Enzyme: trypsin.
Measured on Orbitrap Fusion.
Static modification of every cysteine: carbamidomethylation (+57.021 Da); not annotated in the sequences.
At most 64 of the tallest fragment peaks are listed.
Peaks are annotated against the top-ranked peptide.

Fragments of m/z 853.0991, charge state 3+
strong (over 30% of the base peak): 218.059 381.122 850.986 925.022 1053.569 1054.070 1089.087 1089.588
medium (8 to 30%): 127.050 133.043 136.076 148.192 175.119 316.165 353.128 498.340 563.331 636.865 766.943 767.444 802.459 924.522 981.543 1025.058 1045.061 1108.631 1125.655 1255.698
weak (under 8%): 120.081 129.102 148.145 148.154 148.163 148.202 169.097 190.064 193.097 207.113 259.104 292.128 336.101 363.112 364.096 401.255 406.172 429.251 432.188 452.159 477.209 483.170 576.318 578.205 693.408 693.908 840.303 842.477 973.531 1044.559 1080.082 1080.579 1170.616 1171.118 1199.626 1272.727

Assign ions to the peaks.
120.081	Imm-F
133.043	a1
136.076	Imm-Y
169.097	PA internal
175.119	y1
190.064	a2
218.059	b2
259.104	GSN internal
292.128	GYA internal
316.165	FPA internal
353.128	a3
363.112	b3-H2O
381.122	b3
406.172	GSNF internal
429.251	PAFI internal
452.159	b4
498.340	y4
563.331	y10^2
576.318	PAFIF internal
578.205	b6-H2O
636.865	y11^2
693.408	y12^2
693.908	y12^2 13C
766.943	y13^2
767.444	y13^2 13C
802.459	y14^2
840.303	b8-NH3
842.477	y15-NH3^2
850.986	y15^2
924.522	y16^2
925.022	y16^2 13C
981.543	y17^2
1025.058	y18^2
1044.559	y19-H2O^2
1045.061	y19-NH3^2
1053.569	y19^2
1054.070	y19^2 13C
1080.082	y20-H2O^2
1080.579	y20-NH3^2
1089.087	y20^2
1089.588	y20^2 13C
1108.631	y10-NH3
1125.655	y10
1170.616	y21^2
1171.118	y21^2 13C
1255.698	y11-NH3
1272.727	y11

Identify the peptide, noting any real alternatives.
CGYAGSNFPAFIFPSMVGRPIIR
Reliability: confident
Runners-up: n/a

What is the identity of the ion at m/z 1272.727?
What appears at m/z 1272.727 is y11, namely the last 11 residues (FPSMVGRPIIR), charge 1+.